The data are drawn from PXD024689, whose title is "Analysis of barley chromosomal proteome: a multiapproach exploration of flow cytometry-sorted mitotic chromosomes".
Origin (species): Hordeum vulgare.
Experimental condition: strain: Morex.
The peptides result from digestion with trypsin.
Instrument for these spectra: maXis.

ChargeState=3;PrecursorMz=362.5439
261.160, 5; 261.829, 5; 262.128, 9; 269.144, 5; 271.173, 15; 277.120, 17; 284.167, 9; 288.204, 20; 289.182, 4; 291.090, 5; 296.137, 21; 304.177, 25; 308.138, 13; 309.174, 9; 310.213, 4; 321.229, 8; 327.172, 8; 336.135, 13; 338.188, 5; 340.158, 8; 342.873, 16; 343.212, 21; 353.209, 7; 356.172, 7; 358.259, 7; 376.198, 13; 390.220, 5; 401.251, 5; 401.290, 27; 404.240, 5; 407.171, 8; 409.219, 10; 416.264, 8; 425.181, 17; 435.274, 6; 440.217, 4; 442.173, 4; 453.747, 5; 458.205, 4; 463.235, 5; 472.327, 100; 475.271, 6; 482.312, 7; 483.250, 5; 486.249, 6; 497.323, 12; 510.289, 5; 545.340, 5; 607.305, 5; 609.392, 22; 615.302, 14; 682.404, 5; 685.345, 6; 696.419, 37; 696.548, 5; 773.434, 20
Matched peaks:
* 288.204 = y2
* 401.290 = y3
* 472.327 = y4
* 609.392 = y5
* 696.419 = y6
* 261.160 = b2
* 296.137 = internal SHA
* 409.219 = internal SHAI
* 425.181 = internal ESHA
* 435.274 = internal HAIL
Assignment: LFESHAILR (confidence 99%)
Modified residues: none | Elemental formula: C50H80N14O13 | Calculated mass: 1084.6029 Da | Matched intensity: 40% | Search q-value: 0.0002 | Organism: Hordeum vulgare | Order not fixed by the main ion series: L1-F2, L8-R9